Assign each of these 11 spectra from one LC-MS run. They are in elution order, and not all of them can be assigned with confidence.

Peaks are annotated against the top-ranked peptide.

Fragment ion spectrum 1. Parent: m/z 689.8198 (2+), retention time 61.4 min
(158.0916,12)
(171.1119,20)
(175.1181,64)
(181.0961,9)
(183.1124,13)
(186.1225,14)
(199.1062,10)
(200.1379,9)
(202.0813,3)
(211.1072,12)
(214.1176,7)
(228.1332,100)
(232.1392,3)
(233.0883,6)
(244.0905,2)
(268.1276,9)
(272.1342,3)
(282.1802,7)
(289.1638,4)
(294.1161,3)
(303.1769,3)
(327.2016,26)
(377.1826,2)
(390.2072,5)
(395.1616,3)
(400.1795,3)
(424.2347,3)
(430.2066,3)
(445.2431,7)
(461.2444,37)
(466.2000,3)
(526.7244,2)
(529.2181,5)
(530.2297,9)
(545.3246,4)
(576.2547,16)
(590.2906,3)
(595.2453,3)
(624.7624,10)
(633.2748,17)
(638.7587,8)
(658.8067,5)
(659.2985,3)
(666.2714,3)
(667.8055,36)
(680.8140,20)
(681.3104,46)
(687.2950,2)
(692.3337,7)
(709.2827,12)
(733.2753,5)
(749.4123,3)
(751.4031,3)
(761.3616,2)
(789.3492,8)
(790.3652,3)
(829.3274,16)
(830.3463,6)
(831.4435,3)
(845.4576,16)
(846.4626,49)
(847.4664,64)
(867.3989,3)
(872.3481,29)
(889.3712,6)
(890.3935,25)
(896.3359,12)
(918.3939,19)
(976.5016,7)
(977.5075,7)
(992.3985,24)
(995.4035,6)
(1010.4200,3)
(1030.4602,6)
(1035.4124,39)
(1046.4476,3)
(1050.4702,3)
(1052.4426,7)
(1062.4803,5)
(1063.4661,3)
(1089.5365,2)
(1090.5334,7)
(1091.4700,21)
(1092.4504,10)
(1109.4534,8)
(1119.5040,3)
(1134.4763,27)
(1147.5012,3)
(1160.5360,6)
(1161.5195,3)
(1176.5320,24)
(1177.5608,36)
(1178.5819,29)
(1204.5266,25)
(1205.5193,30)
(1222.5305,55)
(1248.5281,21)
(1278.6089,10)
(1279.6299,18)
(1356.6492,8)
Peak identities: no ion series assigned
Possible peptides: none found

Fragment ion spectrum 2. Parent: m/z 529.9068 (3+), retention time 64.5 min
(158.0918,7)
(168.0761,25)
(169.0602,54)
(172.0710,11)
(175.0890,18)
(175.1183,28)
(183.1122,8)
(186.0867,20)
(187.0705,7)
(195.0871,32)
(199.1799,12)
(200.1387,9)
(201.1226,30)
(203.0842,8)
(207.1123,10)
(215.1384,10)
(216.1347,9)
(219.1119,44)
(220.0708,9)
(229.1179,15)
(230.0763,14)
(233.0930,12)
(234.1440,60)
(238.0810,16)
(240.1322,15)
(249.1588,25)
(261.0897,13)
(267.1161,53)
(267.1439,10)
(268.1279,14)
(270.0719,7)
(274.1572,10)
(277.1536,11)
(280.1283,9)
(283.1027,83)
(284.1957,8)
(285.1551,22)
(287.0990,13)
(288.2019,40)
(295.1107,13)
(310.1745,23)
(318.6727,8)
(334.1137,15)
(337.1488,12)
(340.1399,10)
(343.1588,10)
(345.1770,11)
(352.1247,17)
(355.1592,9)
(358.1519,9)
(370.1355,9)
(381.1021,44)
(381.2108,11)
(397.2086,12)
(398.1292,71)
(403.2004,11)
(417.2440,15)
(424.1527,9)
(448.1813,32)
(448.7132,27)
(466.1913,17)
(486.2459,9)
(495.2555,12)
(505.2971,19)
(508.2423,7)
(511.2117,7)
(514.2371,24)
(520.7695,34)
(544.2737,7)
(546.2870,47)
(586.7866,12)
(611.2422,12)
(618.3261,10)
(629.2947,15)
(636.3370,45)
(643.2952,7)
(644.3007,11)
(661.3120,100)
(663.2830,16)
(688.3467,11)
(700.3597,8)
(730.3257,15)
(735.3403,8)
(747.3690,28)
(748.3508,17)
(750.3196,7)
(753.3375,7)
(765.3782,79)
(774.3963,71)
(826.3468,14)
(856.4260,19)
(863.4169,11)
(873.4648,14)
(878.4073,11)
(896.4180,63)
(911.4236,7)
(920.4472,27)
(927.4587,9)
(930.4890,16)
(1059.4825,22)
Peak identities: y2 = 234.1440, y4 = 505.2971, y5 = 636.3370, y5++ = 318.6727, y6 = 765.3782, y7 = 896.4180, y7++ = 448.7132, y8 = 1059.4825, y9++ = 586.7866, y10++ = 644.3007, b2 = 187.0705, y2-H2O = 216.1347, y3-H2O = 345.1770, y5-H2O = 618.3261, y6-H2O = 747.3690, y6-NH3 = 748.3508, y7-H2O = 878.4073, b2-H2O = 169.0602, b3-H2O = 283.1027, b4-H2O = 398.1292, b5-H2O = 511.2117, int. GND = 287.0990, int. NDL = 343.1588, int. EMK(+14.02) = 403.2004, int. YME = 424.1527
Possible peptides:
- EGNDLYMEMK(+14.02)ESK (prob. 70%)
- EGNDLYMEMKE(+14.02)SK (prob. 20%)

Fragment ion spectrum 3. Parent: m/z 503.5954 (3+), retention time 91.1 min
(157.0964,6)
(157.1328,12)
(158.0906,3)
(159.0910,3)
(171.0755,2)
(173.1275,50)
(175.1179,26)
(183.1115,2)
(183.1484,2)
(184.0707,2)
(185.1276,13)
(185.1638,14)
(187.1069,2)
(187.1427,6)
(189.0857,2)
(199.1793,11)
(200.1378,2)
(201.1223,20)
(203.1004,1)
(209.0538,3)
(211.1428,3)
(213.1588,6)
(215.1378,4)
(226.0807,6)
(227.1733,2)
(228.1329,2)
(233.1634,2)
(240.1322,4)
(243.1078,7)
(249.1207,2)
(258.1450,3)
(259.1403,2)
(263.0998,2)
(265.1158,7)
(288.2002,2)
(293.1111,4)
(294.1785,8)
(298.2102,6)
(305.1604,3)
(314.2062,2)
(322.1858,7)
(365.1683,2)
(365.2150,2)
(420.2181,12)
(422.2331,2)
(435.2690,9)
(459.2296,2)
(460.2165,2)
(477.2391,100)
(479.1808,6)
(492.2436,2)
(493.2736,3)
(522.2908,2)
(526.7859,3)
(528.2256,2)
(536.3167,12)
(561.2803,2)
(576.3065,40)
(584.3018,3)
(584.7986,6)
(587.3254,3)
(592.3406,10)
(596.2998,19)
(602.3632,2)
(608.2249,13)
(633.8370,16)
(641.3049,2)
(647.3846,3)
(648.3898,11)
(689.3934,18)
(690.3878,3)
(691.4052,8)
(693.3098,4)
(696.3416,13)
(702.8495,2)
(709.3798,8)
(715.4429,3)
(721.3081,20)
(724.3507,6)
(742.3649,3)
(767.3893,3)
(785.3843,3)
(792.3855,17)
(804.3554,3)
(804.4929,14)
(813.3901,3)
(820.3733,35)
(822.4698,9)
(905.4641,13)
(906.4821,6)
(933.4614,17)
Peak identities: y1 = 175.1179, y4 = 420.2181, y5 = 477.2391, y6 = 576.3065, y7 = 689.3934, y10++ = 526.7859, y11++ = 584.3018, y12++ = 633.8370, b2 = 243.1078, b5 = 608.2249, b6 = 721.3081, b7 = 820.3733, b8 = 933.4614, y1-NH3 = 158.0906, y2-NH3 = 259.1403, y5-H2O = 459.2296, y5-NH3 = 460.2165, b2-NH3 = 226.0807, a6 = 693.3098, a7 = 792.3855, a8 = 905.4641, int. VG = 157.0964, int. ST-H2O = 171.0755, int. LV-CO = 185.1638, int. ST = 189.0857, int. QV-CO = 200.1378, int. LV = 213.1588, int. QV = 228.1329, int. E(+21.98)L = 265.1158
Possible peptides:
- NQVDELVLVGGSTR plus a sodium ion in place of a proton (+21.982 Da), site not determined (prob. 90%)

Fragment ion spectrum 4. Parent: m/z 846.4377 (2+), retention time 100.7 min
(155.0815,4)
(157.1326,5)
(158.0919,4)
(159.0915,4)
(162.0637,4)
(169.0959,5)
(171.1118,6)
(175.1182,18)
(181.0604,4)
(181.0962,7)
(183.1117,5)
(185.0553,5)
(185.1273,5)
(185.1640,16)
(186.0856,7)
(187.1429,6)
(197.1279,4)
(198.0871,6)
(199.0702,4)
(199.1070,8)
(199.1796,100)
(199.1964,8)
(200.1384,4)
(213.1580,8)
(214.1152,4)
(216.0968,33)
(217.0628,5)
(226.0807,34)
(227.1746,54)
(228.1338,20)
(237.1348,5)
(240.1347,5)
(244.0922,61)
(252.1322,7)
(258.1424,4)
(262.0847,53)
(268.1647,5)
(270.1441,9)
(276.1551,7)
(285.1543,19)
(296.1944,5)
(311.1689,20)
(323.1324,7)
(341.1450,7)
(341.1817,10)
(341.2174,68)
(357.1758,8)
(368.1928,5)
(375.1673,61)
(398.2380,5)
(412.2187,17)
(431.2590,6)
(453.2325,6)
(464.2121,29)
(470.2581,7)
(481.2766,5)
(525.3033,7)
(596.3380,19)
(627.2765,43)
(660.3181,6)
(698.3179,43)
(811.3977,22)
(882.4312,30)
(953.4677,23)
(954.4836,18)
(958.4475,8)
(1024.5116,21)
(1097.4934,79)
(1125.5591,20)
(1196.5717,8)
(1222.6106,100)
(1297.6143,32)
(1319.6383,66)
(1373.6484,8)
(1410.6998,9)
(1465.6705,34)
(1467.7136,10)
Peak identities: no ion series assigned
Possible peptides: no peptide assigned

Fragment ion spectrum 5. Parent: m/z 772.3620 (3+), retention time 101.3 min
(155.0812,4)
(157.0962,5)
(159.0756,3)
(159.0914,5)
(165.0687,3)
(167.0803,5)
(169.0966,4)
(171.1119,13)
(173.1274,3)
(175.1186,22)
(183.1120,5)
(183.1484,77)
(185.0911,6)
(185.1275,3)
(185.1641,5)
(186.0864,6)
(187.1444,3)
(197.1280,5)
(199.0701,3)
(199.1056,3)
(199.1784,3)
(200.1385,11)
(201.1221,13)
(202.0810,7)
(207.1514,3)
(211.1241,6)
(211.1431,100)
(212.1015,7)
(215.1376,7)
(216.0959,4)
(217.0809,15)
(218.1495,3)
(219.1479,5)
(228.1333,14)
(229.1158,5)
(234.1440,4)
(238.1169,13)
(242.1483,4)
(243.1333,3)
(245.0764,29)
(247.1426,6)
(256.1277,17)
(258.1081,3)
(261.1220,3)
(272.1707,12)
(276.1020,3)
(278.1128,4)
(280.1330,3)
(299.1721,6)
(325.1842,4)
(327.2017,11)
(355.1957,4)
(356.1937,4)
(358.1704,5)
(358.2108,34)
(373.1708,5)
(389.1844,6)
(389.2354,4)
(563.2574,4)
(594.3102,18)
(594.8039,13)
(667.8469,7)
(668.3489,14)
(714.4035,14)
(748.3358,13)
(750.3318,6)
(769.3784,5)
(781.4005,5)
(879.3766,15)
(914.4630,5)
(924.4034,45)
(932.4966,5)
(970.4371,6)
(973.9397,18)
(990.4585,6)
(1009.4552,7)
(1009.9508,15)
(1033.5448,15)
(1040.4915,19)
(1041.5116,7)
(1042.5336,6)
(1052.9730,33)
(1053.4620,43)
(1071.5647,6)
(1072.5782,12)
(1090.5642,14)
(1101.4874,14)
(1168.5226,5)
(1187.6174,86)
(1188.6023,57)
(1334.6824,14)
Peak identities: y1 = 175.1186, y4 = 563.2574, y6 = 748.3358, y7 = 879.3766, y13++ = 750.3318, y16++ = 924.4034, y17++ = 973.9397, y18++ = 1009.4552, y19++ = 1052.9730, y20++ = 1101.4874, b2 = 211.1431, a2 = 183.1484, int. AVG = 228.1333, int. PSA-H2O = 238.1169, int. PSA = 256.1277, int. PSAV = 355.1957, y18++ iso1 = 1009.9508
Possible peptides:
- IPSAVGYQPTLATDMGQMQER, carrying a sodium ion in place of a proton (+21.982 Da) at an undetermined site (prob. 90%)

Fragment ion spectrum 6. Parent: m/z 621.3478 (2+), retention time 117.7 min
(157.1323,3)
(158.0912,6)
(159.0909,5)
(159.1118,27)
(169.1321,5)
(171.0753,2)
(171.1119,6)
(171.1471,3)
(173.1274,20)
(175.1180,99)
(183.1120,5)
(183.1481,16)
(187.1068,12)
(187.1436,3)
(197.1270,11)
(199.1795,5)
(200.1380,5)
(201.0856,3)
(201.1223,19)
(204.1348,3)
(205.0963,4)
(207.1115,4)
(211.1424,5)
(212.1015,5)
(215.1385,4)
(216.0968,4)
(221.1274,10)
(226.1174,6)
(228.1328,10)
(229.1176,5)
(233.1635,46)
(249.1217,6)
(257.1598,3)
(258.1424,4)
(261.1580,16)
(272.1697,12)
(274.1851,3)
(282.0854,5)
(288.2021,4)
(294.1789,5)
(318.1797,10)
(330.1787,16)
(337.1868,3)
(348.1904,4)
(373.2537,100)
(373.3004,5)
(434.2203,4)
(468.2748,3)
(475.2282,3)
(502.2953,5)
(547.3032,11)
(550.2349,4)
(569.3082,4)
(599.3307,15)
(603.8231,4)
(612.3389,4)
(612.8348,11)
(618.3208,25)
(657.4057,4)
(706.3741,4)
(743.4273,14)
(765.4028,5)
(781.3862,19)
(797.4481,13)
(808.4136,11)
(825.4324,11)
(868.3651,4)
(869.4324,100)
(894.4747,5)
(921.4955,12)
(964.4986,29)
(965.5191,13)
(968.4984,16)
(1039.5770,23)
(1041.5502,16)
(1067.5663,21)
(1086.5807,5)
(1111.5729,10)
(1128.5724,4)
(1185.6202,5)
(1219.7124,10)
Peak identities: y1 = 175.1180, y2 = 274.1851, y3 = 373.2537, y7 = 825.4324, b2 = 261.1580, b3 = 318.1797, b8 = 869.4324, b9 = 968.4984, b10 = 1067.5663, y1-NH3 = 158.0912, y2-NH3 = 257.1598, y6-H2O = 706.3741, y7-NH3 = 808.4136, y9-NH3 = 964.4986, y10-NH3 = 1111.5729, a2 = 233.1635, a10 = 1039.5770, prec-H2O++ = 612.3389, prec-NH3++ = 612.8348, int. VT-CO = 173.1274, int. VT-H2O = 183.1120, int. TL-CO = 187.1436, int. TL-H2O = 197.1270, int. VT = 201.1223, int. FG = 205.0963, int. TL = 215.1385, int. GVT = 258.1424
Possible peptides:
- LFGVTTLDVVR and a sodium ion in place of a proton (+21.982 Da), position not fixed by the fragments (prob. 90%)

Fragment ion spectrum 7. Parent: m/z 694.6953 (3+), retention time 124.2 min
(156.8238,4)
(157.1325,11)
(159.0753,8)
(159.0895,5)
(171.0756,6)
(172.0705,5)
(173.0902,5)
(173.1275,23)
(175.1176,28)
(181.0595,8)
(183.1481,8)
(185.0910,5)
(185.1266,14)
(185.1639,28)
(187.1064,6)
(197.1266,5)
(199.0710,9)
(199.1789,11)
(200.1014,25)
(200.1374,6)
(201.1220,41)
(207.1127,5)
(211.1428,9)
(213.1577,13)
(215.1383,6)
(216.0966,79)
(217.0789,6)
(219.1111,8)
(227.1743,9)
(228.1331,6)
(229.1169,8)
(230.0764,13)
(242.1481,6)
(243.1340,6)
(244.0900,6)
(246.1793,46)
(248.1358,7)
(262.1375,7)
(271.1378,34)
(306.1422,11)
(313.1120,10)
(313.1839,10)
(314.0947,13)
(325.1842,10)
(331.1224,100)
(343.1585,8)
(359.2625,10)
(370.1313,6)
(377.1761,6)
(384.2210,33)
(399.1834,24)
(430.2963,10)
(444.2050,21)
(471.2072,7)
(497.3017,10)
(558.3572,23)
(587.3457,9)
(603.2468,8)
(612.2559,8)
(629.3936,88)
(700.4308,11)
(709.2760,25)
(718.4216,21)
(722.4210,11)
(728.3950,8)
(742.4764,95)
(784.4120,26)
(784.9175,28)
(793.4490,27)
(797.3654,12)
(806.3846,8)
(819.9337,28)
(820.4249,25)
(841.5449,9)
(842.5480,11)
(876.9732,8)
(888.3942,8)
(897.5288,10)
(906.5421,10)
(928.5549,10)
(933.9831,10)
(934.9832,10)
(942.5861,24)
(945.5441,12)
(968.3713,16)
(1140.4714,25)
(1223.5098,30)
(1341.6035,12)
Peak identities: y2 = 246.1793, y3 = 359.2625, y4 = 430.2963, y5 = 558.3572, y6 = 629.3936, y7 = 742.4764, y8 = 841.5449, y9 = 942.5861, y16++ = 784.4120, y17++ = 819.9337, y19++ = 933.9831, b2 = 216.0966, b3 = 331.1224, b4 = 444.2050, b7 = 709.2760, b12 = 1140.4714, b2-NH3 = 199.0710, b3-H2O = 313.1120, b3-NH3 = 314.0947, b13-H2O = 1223.5098, int. LA-CO = 157.1325, int. GT = 159.0753, int. TA = 173.0902, int. TV-CO = 173.1275, int. LA = 185.1266, int. VL-CO = 185.1639, int. AQ = 200.1014, int. TV = 201.1220, int. VL = 213.1577, int. DL = 229.1169, int. ND = 230.0764, int. LAG = 242.1481, int. AQA = 271.1378, int. LAQ = 313.1839, int. NDL = 343.1585, int. LAQA = 384.2210, y16++ iso1 = 784.9175
Possible peptides:
- TNDLAGDGTTTATVLAQAIVK plus a sodium ion in place of a proton (+21.982 Da), site not determined (prob. 90%)

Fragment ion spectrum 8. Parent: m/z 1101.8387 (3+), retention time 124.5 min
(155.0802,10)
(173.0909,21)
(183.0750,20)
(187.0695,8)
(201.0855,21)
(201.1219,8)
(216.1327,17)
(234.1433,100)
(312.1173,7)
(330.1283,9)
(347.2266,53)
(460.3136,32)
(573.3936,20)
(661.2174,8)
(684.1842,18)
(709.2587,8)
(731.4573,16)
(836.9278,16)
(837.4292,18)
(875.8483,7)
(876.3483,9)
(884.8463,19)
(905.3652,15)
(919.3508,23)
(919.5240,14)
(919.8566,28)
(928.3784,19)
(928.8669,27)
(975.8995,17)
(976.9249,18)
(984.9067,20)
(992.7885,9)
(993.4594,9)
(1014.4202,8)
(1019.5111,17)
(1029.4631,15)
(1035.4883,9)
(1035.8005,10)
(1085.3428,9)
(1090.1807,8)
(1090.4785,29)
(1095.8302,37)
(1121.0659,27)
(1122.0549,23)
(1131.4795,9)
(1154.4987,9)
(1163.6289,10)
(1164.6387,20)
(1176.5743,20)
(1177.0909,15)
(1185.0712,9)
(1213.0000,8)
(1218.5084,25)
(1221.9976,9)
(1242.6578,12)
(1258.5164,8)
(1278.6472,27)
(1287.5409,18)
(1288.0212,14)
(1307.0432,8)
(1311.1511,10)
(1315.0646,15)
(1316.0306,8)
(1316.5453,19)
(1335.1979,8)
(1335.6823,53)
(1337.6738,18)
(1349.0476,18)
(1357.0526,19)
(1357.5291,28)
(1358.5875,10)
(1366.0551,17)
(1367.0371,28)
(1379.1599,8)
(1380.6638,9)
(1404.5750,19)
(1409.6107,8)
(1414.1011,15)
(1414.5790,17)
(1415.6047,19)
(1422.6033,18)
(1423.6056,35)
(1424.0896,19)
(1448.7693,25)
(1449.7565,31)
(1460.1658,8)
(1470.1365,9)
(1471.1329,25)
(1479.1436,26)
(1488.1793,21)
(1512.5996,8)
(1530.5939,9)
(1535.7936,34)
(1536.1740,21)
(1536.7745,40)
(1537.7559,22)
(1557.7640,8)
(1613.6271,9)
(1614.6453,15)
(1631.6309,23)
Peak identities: y2 = 234.1433, y3 = 347.2266, y4 = 460.3136, y5 = 573.3936, y7 = 731.4573, y9 = 919.5240, b2 = 201.0855, b3 = 330.1283, b27++ = 1366.0551, b28++ = 1422.6033, b29++ = 1479.1436, y2-H2O = 216.1327, b2-H2O = 183.0750, b3-H2O = 312.1173, b24-NH3++ = 1213.0000, b27-H2O++ = 1357.0526, b27-NH3++ = 1357.5291, b28-NH3++ = 1414.1011, b29-H2O++ = 1470.1365, a2 = 173.0909, prec-H2O+++ = 1095.8302
Possible peptides:
- EAESC(+57.02)DC(+57.02)LQGFQISHSLGGGTGAGMGTLLISK and a sodium ion in place of a proton (+21.982 Da), position not fixed by the fragments (prob. 40%)

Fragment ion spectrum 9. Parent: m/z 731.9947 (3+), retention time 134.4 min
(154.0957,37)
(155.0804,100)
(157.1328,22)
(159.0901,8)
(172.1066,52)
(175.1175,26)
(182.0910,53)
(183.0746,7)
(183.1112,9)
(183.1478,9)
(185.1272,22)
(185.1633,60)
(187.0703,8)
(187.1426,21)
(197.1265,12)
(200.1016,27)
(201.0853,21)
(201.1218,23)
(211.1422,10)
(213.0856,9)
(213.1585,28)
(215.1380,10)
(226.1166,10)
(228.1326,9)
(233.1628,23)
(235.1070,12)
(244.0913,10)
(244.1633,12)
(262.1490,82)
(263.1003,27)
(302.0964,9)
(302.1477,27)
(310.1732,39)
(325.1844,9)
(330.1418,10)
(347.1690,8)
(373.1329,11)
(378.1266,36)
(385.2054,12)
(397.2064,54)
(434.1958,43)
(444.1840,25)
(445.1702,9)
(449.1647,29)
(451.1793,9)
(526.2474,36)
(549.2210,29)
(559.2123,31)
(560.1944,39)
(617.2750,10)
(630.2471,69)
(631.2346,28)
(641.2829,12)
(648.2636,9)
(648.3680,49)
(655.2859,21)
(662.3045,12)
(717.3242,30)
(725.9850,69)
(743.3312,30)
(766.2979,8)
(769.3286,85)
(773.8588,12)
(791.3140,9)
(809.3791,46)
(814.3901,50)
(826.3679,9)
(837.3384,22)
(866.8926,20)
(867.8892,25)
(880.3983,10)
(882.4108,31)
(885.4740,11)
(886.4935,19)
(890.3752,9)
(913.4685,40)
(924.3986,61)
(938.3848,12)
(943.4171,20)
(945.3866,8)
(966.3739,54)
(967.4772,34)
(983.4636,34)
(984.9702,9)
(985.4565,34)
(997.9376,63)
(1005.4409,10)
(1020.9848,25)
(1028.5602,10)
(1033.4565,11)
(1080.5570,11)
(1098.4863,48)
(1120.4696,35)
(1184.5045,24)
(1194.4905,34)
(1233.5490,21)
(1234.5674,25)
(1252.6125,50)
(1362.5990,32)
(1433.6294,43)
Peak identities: y2 = 310.1732, y3 = 397.2064, y4 = 526.2474, y5 = 655.2859, y6 = 769.3286, y7 = 882.4108, y8 = 983.4636, y9 = 1120.4696, y10 = 1233.5490, y10++ = 617.2750, y11 = 1362.5990, y12 = 1433.6294, y12++ = 717.3242, y13++ = 773.8588, y14++ = 809.3791, y15++ = 866.8926, y16++ = 924.3986, y17++ = 997.9376, y18++ = 1033.4565, b2 = 200.1016, b3 = 347.1690, b6 = 648.2636, b2-H2O = 182.0910, b2-NH3 = 183.0746, b3-NH3 = 330.1418, b4-H2O = 444.1840, b4-NH3 = 445.1702, b5-H2O = 559.2123, b5-NH3 = 560.1944, b6-H2O = 630.2471, b6-NH3 = 631.2346, b7-H2O = 743.3312, b9-H2O = 943.4171, b11-NH3 = 1194.4905, a2 = 172.1066, prec-H2O+++ = 725.9850, int. AI-CO = 157.1328, int. AI = 185.1272, int. DA = 187.0703, int. TL-CO = 187.1426, int. TL-H2O = 197.1265, int. AE = 201.0853, int. TL = 215.1380, int. LN = 228.1326, int. FD-CO = 235.1070, int. NE = 244.0913, int. FD = 263.1003, int. DDA = 302.0964, int. NEE = 373.1329, int. FDD = 378.1266, int. AIAE = 385.2054, int. AFDD = 449.1647, int. AELD(+21.98) = 451.1793
Possible peptides:
- QAFDDAIAELDTLNEESYK with a sodium ion in place of a proton (+21.982 Da) (unlocalised) (prob. 90%)

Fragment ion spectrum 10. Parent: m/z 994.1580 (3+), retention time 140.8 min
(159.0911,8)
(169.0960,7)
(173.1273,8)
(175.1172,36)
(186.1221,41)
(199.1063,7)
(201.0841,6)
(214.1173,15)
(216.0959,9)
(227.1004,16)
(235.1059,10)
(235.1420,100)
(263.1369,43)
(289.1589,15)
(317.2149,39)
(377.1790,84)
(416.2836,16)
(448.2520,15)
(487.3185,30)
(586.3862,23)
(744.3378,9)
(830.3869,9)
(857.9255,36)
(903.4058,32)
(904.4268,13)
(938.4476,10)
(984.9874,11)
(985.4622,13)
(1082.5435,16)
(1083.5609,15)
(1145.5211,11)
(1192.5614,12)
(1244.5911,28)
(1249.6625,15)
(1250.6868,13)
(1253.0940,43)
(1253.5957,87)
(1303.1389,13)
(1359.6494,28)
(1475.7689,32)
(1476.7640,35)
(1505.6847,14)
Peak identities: y3 = 317.2149, y4 = 416.2836, y5 = 487.3185, y6 = 586.3862, y12 = 1249.6625, y14 = 1475.7689, y25++ = 1253.0940, y27++ = 1359.6494, b2 = 263.1369, b3 = 377.1790, b15 = 1505.6847, y25-NH3++ = 1244.5911, a2 = 235.1420, int. VN-CO = 186.1221, int. PE-CO = 199.1063, int. VN = 214.1173, int. PE = 227.1004, int. SF = 235.1059, y25++ iso1 = 1253.5957, y14 iso1 = 1476.7640
Possible peptides:
- YVNVGDATTAIGSFSPEFTDNSVVAVGLK, carrying a sodium ion in place of a proton (+21.982 Da) at an undetermined site (prob. 40%)

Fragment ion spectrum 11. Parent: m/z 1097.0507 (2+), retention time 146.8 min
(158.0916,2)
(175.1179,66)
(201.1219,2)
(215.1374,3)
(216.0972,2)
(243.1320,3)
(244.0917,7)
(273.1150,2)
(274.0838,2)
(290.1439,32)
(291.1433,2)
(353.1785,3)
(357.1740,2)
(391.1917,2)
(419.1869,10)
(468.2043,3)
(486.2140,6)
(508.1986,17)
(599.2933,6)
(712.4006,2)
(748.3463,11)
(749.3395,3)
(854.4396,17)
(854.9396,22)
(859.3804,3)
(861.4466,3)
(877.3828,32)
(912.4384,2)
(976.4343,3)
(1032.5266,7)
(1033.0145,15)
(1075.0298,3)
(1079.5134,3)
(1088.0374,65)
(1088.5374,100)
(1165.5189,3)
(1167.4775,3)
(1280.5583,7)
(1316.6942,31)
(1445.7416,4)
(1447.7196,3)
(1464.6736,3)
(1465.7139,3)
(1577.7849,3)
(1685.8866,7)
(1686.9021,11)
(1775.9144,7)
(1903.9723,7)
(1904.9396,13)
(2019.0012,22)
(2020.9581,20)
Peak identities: y1 = 175.1179, y2 = 290.1439, y3 = 419.1869, y6 = 748.3463, y7 = 877.3828, y15++ = 854.4396, y18++ = 1032.5266, b2 = 243.1320, b4 = 486.2140, b5 = 599.2933, b6 = 712.4006, b12 = 1316.6942, b13 = 1445.7416, b17 = 1903.9723, b18 = 2019.0012, y1-NH3 = 158.0916, y2-NH3 = 273.1150, y7-H2O = 859.3804, y10-NH3 = 1167.4775, y11-NH3 = 1280.5583, y13-NH3 = 1464.6736, y14-NH3 = 1577.7849, b3-H2O = 353.1785, b4-H2O = 468.2043, a2 = 215.1374, prec-H2O++ = 1088.0374, prec-NH3++ = 1088.5374, int. LS = 201.1219, int. QD-CO = 216.0972, int. QD = 244.0917, int. LQD = 357.1740, y15++ iso1 = 854.9396
Possible peptides:
- ELQDIIAILGLDELSEEDR plus a sodium ion in place of a proton (+21.982 Da), site not determined (prob. 90%)

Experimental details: Proteins were proteolysed with trypsin. The data come from Q Exactive.